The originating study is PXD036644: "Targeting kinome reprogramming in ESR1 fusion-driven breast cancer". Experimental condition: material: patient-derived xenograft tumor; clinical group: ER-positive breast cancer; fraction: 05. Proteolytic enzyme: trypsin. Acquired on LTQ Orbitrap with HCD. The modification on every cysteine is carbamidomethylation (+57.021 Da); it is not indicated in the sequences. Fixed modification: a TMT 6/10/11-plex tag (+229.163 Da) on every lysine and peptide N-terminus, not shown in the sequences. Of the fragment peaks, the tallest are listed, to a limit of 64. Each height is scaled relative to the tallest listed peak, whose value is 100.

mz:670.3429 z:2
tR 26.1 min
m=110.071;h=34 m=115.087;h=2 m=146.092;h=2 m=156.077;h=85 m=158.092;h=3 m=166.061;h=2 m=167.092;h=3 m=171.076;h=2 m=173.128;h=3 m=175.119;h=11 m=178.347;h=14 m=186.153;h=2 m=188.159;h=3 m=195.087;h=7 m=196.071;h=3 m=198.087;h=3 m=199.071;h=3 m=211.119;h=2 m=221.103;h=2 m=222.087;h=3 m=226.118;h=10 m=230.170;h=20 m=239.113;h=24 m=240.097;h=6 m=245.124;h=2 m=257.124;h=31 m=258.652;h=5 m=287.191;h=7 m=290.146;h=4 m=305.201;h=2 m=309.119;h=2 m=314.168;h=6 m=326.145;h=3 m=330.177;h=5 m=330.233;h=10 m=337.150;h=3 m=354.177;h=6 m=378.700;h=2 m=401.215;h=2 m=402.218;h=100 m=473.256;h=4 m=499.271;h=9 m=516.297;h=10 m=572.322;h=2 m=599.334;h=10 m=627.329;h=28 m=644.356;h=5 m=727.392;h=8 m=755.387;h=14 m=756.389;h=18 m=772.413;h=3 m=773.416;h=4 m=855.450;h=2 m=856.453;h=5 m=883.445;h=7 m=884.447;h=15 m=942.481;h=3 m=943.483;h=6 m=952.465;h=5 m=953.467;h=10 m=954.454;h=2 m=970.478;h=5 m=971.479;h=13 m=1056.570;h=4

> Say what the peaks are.
H immonium: 110.07
y(1): 156.08
int PQ: 226.12
whole tag: 230.17
y(2)-H2O: 239.11
y(2): 257.12
b(1): 287.19
int PQQ: 354.18
b(2): 402.22
b(3): 499.27
a(4): 599.33
b(4): 627.33
a(5): 727.39
b(5): 755.39
a(6): 855.45
b(6): 883.45
a(7): 942.48
b(7)-H2O: 952.47
b(7): 970.48

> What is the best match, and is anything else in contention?
GDPQQQSITH
Certainty: firm

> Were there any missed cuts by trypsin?
None were missed.

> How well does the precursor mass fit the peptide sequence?
-1.4 ppm, based on a calculated m/z of 670.3438.